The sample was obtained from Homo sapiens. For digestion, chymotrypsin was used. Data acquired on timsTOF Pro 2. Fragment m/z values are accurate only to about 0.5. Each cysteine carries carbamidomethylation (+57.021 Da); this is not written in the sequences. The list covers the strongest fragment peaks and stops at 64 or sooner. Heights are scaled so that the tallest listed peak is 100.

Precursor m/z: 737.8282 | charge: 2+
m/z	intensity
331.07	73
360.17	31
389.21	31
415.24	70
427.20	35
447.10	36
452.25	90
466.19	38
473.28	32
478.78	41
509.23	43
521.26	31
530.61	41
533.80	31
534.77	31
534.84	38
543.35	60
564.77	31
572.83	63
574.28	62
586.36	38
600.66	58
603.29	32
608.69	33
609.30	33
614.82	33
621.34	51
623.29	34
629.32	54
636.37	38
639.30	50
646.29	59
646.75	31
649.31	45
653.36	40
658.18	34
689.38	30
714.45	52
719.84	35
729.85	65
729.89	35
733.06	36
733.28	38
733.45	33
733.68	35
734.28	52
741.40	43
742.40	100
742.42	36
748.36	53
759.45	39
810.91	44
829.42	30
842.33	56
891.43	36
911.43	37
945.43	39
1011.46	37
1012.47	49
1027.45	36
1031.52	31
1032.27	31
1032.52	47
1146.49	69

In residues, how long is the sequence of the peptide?
A total of 13 residues.

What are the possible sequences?
RSSNPSISDDSYF
Match confidence: 0.95

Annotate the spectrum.
b7 742.40, b11 1146.49, y5 646.29, b6 629.32, y6 733.28, b4-H2O 427.20, b8 829.42

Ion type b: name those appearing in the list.
b6, b7, b8 and b11.

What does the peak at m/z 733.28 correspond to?
The ion observed at m/z 733.28 is y6. It represents the last 6 residues (SDDSYF), charge 1+.